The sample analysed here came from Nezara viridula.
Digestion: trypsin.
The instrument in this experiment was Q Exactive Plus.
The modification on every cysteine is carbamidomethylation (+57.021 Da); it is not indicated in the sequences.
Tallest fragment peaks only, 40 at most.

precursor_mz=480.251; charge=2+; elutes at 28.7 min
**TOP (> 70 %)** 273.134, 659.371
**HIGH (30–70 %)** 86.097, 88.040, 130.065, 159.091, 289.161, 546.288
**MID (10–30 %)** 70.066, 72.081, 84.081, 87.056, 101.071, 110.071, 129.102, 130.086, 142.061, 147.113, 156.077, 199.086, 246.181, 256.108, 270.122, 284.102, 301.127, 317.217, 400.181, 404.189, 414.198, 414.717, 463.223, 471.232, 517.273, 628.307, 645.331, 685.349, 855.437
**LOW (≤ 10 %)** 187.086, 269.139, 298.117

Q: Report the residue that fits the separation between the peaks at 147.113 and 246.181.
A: The interval measures 99.068 and matches valine (V), residue mass 99.068.

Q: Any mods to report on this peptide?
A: None.

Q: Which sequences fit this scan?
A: NWINDAVK
Assignment confidence: firm

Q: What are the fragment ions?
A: 659.371 is y(6), 273.134 is a(2), 86.097 is imm L/I, 546.288 is y(5), 88.040 is imm D, 159.091 is imm W, 147.113 is y(1), 129.102 is y(1)-H2O, 301.127 is b(2), 87.056 is a(1), 284.102 is b(2)-NH3, 72.081 is imm V, 317.217 is y(3), 130.086 is y(1)-NH3, 414.717 is y(7)-NH3^2, 414.198 is int(INDA), 400.181 is int(NDAV), 246.181 is y(2), 84.081 is imm K-NH3

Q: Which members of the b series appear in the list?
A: b2.

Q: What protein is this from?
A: Peptidase S1 domain-containing protein (NEZAVI_LOCUS10084, A0A9P0HFL5), residues 255 to 262.

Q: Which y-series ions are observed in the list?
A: y1, y2, y3, y5 and y6.

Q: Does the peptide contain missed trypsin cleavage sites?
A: No site was missed.